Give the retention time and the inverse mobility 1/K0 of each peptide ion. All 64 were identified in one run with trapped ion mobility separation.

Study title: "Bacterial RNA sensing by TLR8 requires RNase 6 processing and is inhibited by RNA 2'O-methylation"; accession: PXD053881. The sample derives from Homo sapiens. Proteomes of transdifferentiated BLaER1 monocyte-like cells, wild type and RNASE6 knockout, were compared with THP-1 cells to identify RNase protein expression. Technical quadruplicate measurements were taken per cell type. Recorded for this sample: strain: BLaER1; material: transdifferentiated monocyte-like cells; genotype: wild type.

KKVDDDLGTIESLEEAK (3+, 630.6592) RT 48.4 min; 1/K0 = 0.862
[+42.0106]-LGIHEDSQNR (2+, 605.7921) RT 10.9 min; 1/K0 = 0.915
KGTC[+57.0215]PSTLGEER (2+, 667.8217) RT 7.5 min; 1/K0 = 0.962
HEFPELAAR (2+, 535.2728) RT 25.2 min; 1/K0 = 0.915
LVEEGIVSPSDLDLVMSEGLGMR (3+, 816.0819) RT 90.4 min; 1/K0 = 1.040
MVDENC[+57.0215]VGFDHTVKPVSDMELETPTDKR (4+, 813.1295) RT 55.9 min; 1/K0 = 1.033
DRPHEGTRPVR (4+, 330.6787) RT 2.8 min; 1/K0 = 0.690
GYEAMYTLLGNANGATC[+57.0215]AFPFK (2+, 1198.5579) RT 87.4 min; 1/K0 = 1.231
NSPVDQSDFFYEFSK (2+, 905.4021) RT 76.2 min; 1/K0 = 1.103
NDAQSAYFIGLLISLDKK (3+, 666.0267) RT 88.9 min; 1/K0 = 0.942
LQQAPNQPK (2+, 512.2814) RT 9.4 min; 1/K0 = 0.880
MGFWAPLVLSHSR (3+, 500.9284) RT 74.6 min; 1/K0 = 0.825
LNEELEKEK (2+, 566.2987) RT 8.0 min; 1/K0 = 0.885
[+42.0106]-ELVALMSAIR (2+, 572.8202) RT 90.0 min; 1/K0 = 0.916
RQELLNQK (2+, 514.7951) RT 7.0 min; 1/K0 = 0.840
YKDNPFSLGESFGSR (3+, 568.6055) RT 58.5 min; 1/K0 = 0.792
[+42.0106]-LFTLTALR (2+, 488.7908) RT 86.3 min; 1/K0 = 0.843
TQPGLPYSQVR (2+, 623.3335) RT 33.1 min; 1/K0 = 0.937
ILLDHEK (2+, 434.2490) RT 10.4 min; 1/K0 = 0.796
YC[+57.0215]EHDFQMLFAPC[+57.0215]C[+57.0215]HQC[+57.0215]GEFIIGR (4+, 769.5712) RT 77.5 min; 1/K0 = 0.845
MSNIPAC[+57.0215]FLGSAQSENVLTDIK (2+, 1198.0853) RT 83.6 min; 1/K0 = 1.288
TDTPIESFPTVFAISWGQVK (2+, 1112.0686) RT 91.2 min; 1/K0 = 1.223
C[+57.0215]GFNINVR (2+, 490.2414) RT 37.4 min; 1/K0 = 0.818
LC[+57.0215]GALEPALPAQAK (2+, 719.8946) RT 48.3 min; 1/K0 = 0.973
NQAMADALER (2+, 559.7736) RT 22.7 min; 1/K0 = 0.883
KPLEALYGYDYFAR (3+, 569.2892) RT 67.7 min; 1/K0 = 0.850
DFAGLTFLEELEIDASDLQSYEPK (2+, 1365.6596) RT 75.9 min; 1/K0 = 1.366
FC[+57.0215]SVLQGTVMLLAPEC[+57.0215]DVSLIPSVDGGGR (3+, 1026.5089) RT 93.0 min; 1/K0 = 1.075
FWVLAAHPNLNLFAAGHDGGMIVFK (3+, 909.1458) RT 86.9 min; 1/K0 = 1.160
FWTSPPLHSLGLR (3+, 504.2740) RT 68.4 min; 1/K0 = 0.836
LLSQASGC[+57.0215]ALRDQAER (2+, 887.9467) RT 42.5 min; 1/K0 = 1.073
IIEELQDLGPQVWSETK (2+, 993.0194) RT 80.4 min; 1/K0 = 1.161
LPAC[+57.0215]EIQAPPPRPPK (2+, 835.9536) RT 32.1 min; 1/K0 = 1.089
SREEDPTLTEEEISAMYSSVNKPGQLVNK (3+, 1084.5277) RT 73.2 min; 1/K0 = 1.089
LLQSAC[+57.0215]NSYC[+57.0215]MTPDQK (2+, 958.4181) RT 37.4 min; 1/K0 = 1.105
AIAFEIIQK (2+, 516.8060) RT 72.9 min; 1/K0 = 0.846
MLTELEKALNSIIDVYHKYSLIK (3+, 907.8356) RT 93.6 min; 1/K0 = 1.131
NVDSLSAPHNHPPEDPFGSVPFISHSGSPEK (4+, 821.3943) RT 64.4 min; 1/K0 = 1.054
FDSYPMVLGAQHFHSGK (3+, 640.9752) RT 50.1 min; 1/K0 = 0.917
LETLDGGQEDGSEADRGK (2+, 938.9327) RT 14.7 min; 1/K0 = 1.100
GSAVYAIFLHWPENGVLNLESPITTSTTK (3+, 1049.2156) RT 90.2 min; 1/K0 = 1.074
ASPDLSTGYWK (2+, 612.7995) RT 44.6 min; 1/K0 = 0.912
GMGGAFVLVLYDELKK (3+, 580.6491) RT 87.1 min; 1/K0 = 0.913
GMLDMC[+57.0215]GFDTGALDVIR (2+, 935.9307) RT 86.6 min; 1/K0 = 1.117
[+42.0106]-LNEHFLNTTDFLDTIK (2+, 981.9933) RT 84.9 min; 1/K0 = 1.203
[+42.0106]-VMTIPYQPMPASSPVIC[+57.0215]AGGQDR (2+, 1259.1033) RT 84.2 min; 1/K0 = 1.300
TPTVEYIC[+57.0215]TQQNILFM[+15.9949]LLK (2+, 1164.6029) RT 91.0 min; 1/K0 = 1.263
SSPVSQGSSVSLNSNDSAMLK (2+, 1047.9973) RT 47.3 min; 1/K0 = 1.219
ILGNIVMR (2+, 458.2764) RT 45.2 min; 1/K0 = 0.817
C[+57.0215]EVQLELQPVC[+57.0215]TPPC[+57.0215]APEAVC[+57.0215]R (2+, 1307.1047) RT 69.8 min; 1/K0 = 1.315
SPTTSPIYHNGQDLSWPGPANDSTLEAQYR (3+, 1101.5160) RT 67.5 min; 1/K0 = 1.037
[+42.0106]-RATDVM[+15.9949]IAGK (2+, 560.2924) RT 65.7 min; 1/K0 = 0.897
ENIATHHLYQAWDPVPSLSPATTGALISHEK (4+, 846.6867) RT 72.4 min; 1/K0 = 1.043
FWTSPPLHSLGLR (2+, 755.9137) RT 68.6 min; 1/K0 = 1.031
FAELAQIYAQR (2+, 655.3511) RT 58.5 min; 1/K0 = 0.932
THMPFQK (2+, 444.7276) RT 11.9 min; 1/K0 = 0.773
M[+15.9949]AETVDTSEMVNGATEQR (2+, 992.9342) RT 32.2 min; 1/K0 = 1.114
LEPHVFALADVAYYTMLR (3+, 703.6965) RT 88.3 min; 1/K0 = 0.884
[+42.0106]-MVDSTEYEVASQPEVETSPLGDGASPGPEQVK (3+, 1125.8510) RT 79.2 min; 1/K0 = 1.250
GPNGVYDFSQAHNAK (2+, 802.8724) RT 40.0 min; 1/K0 = 1.033
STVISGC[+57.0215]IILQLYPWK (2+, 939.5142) RT 62.2 min; 1/K0 = 1.134
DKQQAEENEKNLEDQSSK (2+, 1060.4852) RT 7.8 min; 1/K0 = 1.137
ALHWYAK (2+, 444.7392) RT 16.3 min; 1/K0 = 0.815
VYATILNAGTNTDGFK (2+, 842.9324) RT 60.7 min; 1/K0 = 1.089